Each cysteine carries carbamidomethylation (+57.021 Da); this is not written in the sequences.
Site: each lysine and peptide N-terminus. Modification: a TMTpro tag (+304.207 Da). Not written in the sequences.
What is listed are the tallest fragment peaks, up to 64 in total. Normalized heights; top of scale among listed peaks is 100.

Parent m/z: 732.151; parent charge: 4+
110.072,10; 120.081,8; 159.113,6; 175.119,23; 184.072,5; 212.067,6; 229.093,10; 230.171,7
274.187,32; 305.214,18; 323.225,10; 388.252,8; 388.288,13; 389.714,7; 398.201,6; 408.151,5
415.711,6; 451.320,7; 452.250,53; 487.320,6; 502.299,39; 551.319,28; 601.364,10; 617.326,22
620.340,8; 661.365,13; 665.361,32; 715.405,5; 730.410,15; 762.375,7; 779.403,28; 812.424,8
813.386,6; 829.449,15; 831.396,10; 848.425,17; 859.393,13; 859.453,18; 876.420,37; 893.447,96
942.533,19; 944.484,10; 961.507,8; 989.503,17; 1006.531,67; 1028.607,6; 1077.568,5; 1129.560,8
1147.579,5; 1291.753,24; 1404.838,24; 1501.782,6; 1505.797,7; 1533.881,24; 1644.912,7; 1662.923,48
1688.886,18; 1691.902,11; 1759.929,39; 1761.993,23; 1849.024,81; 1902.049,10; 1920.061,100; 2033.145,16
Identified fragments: y14 1920.061 | b5 893.447 | y13 1849.024 | b6 1006.531 | b1 452.250 | y11 1662.923 | y4 502.299 | b5-NH3 876.420 | b3 665.361 | y2 274.187 | b2 551.319 | b4 779.403 | y8 1291.753 | y9 1404.838 | y10 1533.881 | y12 1761.993 | y1 175.119 | y5 617.326 | b6-CH4SO 942.533 | y7 859.453 | cleaved tag 305.214 | b6-NH3 989.503 | y15 2033.145 | b5-CH4SO 829.449 | y6 730.410 | b3-CH4SO 601.364 | y14-H2O 1902.049 | int. NN 229.093 | b4-NH3 762.375 | y11-H2O 1644.912 | b2-CH4SO 487.320 | b7 1077.568 | b8-NH3 1147.579 | b4-CH4SO 715.405
Leading candidate: M(+15.99)VNNNLASVEELKEIDVEVR (0.99)
Modified residues: oxidation on M1; Formula: C113[13C]14H215N29[15N]4O42S; Calculated monoisotopic mass: 2924.5774 Da; Cleavages seen: 18 of 19; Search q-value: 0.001; Source protein: Pyruvate dehydrogenase E1 component subunit alpha (PDHA1, A0A9F5N4L9); Residues: 269-288; Order taken from the database: V17-E18

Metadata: Material from Python bivittatus was analysed. The digestion used trypsin. The experiment used Q Exactive HF-X as its mass spectrometer. Where isotope peaks gave a fragment's charge, it was converted to its singly charged m/z.